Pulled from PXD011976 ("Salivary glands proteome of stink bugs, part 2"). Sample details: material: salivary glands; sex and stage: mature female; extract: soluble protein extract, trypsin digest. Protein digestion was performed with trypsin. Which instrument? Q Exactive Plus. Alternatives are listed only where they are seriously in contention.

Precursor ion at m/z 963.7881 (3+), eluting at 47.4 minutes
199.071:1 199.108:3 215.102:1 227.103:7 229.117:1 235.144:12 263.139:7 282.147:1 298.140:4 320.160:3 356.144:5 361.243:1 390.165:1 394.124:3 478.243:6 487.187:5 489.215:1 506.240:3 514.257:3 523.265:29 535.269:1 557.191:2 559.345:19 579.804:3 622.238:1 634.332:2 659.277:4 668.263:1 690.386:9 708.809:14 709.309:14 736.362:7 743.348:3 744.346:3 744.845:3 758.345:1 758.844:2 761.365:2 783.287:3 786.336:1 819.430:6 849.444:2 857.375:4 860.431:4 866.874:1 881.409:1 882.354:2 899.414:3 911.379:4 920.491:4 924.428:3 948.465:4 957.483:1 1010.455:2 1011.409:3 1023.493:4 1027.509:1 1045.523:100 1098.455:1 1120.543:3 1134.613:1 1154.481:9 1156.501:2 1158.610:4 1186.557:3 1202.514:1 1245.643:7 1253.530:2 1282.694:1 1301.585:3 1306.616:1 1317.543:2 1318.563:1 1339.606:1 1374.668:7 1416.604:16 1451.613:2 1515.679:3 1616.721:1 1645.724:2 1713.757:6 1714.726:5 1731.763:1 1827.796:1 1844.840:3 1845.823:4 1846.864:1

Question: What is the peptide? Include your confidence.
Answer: {"VYGWKPEYYDDVESLPEEMPTTLK": 0.99}

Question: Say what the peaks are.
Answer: 361.243 y3+, 559.345 y5+, 690.386 y6+, 819.430 y7+, 948.465 y8+, 1045.523 y9+, 523.265 y9++, 1158.610 y10+, 579.804 y10++, 1245.643 y11+, 263.139 b2+, 320.160 b3+, 506.240 b4+, 634.332 b5+, 860.431 b7+, 1023.493 b8+, 1186.557 b9+, 1301.585 b10+, 1416.604 b11+, 708.809 b11++, 1515.679 b12+, 758.345 b12++, 1731.763 b14+, 1844.840 b15+, 1027.509 y9-H2O+, 514.257 y9-H2O++, 1713.757 b14-H2O+, 1714.726 b14-NH3+, 857.375 b14-H2O++, 1827.796 b15-NH3+, 235.144 a2+, 478.243 a4+, 199.108 internal-PT, 215.102 internal-DV, 227.103 internal-PE, 229.117 internal-VE, 356.144 internal-PEE, 390.165 internal-PEY, 394.124 internal-YDD, 487.187 internal-PEEM, 535.269 internal-YGWK, 557.191 internal-YYDD, 783.287 internal-PEYYDD, 709.309 b11++ 13C

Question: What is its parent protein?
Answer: Uncharacterized protein (NEZAVI_LOCUS6353, A0A9P0ME04), residues 195 to 218.

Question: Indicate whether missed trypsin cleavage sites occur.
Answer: The peptide contains none.

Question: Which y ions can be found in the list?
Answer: y3, y5, y6, y7, y8, y9, y10 and y11.

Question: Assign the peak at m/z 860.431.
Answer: The ion b7+ accounts for m/z 860.431: the first 7 residues (VYGWKPE), charge 1+.